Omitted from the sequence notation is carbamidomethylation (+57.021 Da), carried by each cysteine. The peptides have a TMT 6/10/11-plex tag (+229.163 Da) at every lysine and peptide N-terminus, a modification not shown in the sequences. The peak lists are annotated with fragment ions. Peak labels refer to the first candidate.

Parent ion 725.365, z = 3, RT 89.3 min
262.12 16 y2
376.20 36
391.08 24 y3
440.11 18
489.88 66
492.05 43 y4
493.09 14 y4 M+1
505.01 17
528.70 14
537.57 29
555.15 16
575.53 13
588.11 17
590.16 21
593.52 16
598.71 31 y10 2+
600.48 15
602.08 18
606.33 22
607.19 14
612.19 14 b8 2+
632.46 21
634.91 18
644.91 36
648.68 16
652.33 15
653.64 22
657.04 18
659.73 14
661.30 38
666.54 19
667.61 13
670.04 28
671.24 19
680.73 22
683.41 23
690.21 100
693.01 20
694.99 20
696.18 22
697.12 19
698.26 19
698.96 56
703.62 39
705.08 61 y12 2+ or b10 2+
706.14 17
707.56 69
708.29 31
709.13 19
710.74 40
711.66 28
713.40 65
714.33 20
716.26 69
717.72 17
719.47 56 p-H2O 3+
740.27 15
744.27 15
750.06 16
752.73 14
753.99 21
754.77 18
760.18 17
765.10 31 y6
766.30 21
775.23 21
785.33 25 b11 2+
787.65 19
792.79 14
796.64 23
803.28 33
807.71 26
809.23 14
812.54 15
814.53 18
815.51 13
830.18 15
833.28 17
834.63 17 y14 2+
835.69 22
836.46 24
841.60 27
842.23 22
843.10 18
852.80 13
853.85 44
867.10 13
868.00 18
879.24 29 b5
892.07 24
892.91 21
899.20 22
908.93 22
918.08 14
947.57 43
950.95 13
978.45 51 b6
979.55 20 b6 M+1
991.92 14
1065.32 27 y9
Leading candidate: IYPYLVMNDACLTESR
Match confidence: high, 99%
Alternative assignments: none
PTMs: only the fixed ones | Elemental formula: C93[13C]4H153N22[15N]O29S2 | Cleavages seen: 10 of 15 | Source protein: Transformation/transcription domain-associated protein (Trrap, Q80YV3) | Protein positions: 2231-2246 | Organism: Mus musculus

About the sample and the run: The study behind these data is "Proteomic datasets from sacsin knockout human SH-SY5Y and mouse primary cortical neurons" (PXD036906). The sample originates from Mus musculus. Proteins were proteolysed with trypsin. Fragmentation: CID. Fragments were measured at unit resolution, so match them within 0.5 m/z.